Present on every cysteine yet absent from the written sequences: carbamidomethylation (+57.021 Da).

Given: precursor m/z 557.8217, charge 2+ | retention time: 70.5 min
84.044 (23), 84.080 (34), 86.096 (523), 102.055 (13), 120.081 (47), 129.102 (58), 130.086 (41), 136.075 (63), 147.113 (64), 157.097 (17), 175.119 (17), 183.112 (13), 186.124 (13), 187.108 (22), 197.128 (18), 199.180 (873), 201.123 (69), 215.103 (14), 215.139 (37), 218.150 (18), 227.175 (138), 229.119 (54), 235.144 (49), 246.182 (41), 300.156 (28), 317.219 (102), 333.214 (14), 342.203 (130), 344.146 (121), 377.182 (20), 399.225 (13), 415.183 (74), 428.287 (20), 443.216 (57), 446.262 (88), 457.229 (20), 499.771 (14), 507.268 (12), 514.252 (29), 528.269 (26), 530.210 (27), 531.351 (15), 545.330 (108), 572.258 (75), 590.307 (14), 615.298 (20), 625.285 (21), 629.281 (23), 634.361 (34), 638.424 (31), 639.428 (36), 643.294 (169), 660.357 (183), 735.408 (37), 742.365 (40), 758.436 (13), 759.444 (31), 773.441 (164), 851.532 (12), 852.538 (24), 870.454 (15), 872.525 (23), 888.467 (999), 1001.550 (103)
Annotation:
mz,ion
84.044,imm. E-H2O
84.080,imm. K-NH3
86.096,imm. L/I
102.055,imm. E
129.102,y1-H2O
130.086,y1-NH3
147.113,y1
187.108,DV-CO internal
199.180,a2
201.123,ID-CO internal
215.103,DV internal
227.175,b2
229.119,ID internal
246.182,y2
300.156,VEA internal
317.219,y3
342.203,b3
344.146,DID internal
399.225,VEAV internal
415.183,DVEA internal
443.216,DIDV internal
446.262,y4
457.229,IDID internal
545.330,y5
660.357,y6
773.441,y7
870.454,y8-H2O
888.467,y8
1001.550,y9
Putative peptide: LIDIDVEAVK
Est. probability: 0.99
Could also be: none
Calculated mass: 1113.6281 Da; Precursor error: +0.6 ppm; Matched intensity: 80%; Cleavages seen: 9 of 9; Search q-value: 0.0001; Taxon: Pisum sativum; Precursor neutral mass: 1113.629 Da; Residues whose order the peaks leave open: none
Probable co-eluting peptide: YVNVPLPIAK [z=2] - y2 218.150, b3 377.182, y4 428.287, y6 638.424, y8 851.532

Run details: The biological material was derived from Lathyrus oleraceus. Proteins were cut into peptides with trypsin. Acquisition instrument: Orbitrap Eclipse.